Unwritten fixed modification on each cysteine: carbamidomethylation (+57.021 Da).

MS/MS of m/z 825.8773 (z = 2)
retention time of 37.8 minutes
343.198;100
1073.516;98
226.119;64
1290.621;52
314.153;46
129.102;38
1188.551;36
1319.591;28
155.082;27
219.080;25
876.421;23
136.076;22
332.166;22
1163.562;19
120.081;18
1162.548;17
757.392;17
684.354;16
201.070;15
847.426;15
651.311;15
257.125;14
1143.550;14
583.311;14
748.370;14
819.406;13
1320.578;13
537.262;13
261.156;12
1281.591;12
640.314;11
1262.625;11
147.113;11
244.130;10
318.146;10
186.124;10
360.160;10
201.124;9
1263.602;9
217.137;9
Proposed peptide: MSIMDPEYTYSVSK
How sure: firm, 99%
Modifications: none
Elemental formula: C72H111N15O25S2
Precursor mass error: +5.1 ppm
Share of listed intensity explained: 44%
Bonds covered: 8 of 13
From protein: Alcohol dehydrogenase, iron-dependent (ANACAC_01371, B0MCS9)
Residues: 171-184
Assignments: 147.11 [y1+]; 583.31 [y5+]; 684.35 [y6+]; 847.43 [y7+]; 1073.52 [y9+]; 537.26 [y9++]; 1188.55 [y10+]; 1319.59 [y11+]; 219.08 [b2+]; 332.17 [b3+]; 129.10 [y1-H2O+]; 201.07 [b2-H2O+]; 314.15 [b3-H2O+]; 360.16 [internal IMD]; 136.08 [Imm-Y]

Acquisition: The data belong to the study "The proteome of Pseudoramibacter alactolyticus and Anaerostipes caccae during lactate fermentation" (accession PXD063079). The study's record names Anaerostipes caccae and Pseudoramibacter alactolyticus. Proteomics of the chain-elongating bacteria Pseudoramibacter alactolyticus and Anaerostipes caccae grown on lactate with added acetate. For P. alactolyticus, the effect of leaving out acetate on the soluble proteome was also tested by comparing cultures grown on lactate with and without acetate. Sample conditions: material: cells; time: mid-exponential phase. The peptides result from digestion with trypsin. Recorded with HCD fragmentation (instrument: Q Exactive).